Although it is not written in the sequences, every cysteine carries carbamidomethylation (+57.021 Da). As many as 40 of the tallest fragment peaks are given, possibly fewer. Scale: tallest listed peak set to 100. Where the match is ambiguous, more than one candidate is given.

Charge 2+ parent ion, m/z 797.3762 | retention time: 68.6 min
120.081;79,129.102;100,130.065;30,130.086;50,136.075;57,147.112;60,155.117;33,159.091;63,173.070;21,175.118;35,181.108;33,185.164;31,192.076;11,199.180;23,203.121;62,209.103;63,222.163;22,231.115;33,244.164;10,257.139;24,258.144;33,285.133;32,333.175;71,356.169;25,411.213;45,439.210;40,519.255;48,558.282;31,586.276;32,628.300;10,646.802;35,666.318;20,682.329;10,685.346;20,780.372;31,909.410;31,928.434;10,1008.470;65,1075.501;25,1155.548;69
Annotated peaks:
y1	147.112
y3	333.175
y4	519.255
y5	666.318
y6	780.372
y7	909.410
y8	1008.470
y9	1155.548
y10 2+	646.802
y11 2+	682.329
b2	231.115
b4	439.210
b5	586.276
b6	685.346
b8	928.434
b9	1075.501
y1-H2O	129.102
y1-NH3	130.086
y2-H2O	258.144
a2	203.121
a4	411.213
a5	558.282
int AH-CO	181.108
int AH	209.103
int HF-CO	257.139
int HF	285.133
int AHF	356.169
Imm-F	120.081
Imm-W	159.091
Peptide call: VMAHFVENFWGEK (very strong, 99%)
Formula: C75H104N18O19S
Monoisotopic mass: 1592.7446 Da
Precursor mass error: -4.2 ppm
Backbone bonds with an ion: 10 of 12
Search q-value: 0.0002
Protein's organism: Mus musculus
Order taken from the database: V1-M2, G11-E12

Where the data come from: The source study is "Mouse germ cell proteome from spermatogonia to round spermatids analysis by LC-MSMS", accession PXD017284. Sample species: Mus musculus. The proteins were cleaved with trypsin. The instrument in this experiment was Q Exactive HF; ions were fragmented by HCD.